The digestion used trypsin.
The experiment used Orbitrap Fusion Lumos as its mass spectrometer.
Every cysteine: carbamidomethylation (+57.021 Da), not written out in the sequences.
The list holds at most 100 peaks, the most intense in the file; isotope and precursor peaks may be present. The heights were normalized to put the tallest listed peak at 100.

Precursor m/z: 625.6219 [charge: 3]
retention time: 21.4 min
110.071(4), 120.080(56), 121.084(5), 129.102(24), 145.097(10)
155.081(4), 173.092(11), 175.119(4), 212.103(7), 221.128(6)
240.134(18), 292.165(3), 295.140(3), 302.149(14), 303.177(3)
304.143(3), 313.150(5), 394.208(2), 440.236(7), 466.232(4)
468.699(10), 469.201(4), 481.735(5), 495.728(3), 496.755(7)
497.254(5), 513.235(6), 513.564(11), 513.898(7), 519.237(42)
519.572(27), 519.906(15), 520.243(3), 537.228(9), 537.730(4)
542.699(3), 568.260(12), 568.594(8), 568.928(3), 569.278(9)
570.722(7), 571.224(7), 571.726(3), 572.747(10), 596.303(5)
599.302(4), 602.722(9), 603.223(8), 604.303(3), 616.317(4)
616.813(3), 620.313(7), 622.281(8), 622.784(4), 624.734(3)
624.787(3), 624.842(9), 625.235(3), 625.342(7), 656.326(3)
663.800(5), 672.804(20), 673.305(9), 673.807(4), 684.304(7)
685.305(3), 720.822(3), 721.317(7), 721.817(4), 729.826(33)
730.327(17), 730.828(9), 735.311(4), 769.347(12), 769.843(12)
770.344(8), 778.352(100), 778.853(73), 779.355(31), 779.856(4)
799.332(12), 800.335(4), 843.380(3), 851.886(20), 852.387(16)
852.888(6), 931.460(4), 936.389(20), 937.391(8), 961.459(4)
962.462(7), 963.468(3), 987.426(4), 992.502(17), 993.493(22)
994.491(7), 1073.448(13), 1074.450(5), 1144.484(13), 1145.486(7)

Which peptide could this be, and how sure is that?
ATFPNTVAHHDDEHGAR
Est. probability: 0.99
Other contenders: none in contention

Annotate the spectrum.
y14²⁺ (778.352), y14²⁺ iso1 (778.853), immonium F (120.080), y14³⁺ (519.237), y13²⁺ (729.826), y14²⁺ iso2 (779.355), y14³⁺ iso1 (519.572), y8 (936.389), y12²⁺ (672.804), y15²⁺ (851.886), y13²⁺ iso1 (730.327), y15²⁺ iso1 (852.387), y14³⁺ iso2 (519.906), b3-H2O (302.149), y9 (1073.448), y10 (1144.484), y15³⁺ (568.260), y14-H2O²⁺ (769.347), y7 (799.332), y14-H2O²⁺ iso1 (769.843), b2 (173.092), y8²⁺ (468.699), a2 (145.097), y10²⁺ (572.747), y9²⁺ (537.228), y12²⁺ iso1 (673.305), y5 (569.278), y13²⁺ iso2 (730.828), y11²⁺ (622.281), y8 iso1 (937.391), y15³⁺ iso1 (568.594), y14-H2O²⁺ iso2 (770.344), y6 (684.304), internal PN (212.103), y10 iso1 (1145.486), y13-NH3²⁺ (721.317), y4 (440.236), internal PNTVAH (620.313), y15²⁺ iso2 (852.888), internal PNT (313.150), y9 iso1 (1074.450), y12-H2O²⁺ (663.800), immonium F iso1 (121.084), y1 (175.119), y13-NH3²⁺ iso1 (721.817), y12²⁺ iso2 (673.807), y7 iso1 (800.335), y11²⁺ iso1 (622.784), y9²⁺ iso1 (537.730), y14²⁺ iso3 (779.856), y8²⁺ iso1 (469.201), immonium H (110.071), b2-H2O (155.081), y14³⁺ iso3 (520.243), y3 (303.177), y6 iso1 (685.305), y15-NH3²⁺ (843.380), internal PNT-H2O (295.140), a3 (292.165), y13-H2O²⁺ (720.822), y15³⁺ iso2 (568.928)